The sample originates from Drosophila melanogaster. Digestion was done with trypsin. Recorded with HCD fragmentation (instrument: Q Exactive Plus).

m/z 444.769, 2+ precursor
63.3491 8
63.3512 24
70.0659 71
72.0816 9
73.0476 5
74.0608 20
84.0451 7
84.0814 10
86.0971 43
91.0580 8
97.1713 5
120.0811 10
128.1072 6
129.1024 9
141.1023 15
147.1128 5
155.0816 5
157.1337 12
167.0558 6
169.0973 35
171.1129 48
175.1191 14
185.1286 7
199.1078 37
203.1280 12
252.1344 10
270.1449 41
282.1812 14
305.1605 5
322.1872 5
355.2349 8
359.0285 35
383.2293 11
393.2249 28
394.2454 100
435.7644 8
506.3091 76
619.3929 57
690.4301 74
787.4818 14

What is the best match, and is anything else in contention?
TPAILAFR
ID confidence: 99%

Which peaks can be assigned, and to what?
[(394.25, "y7 2+"), (506.31, "y4"), (690.43, "y6"), (70.07, "imm. P"), (619.39, "y5"), (171.11, "a2"), (86.10, "imm. L/I"), (270.14, "b3"), (199.11, "b2"), (169.10, "int. PA"), (393.22, "y3"), (74.06, "a1"), (141.10, "int. PA-CO"), (175.12, "y1"), (282.18, "int. PAI"), (787.48, "y7"), (157.13, "int. AI-CO"), (383.23, "b4"), (120.08, "imm. F"), (252.13, "b3-H2O"), (355.23, "a4"), (435.76, "parent-H2O 2+"), (185.13, "int. AI"), (305.16, "y2-NH3"), (322.19, "y2")]

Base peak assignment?
Assignment for m/z 394.2454: y7 2+, i.e. the last 7 residues (PAILAFR), charge 2+.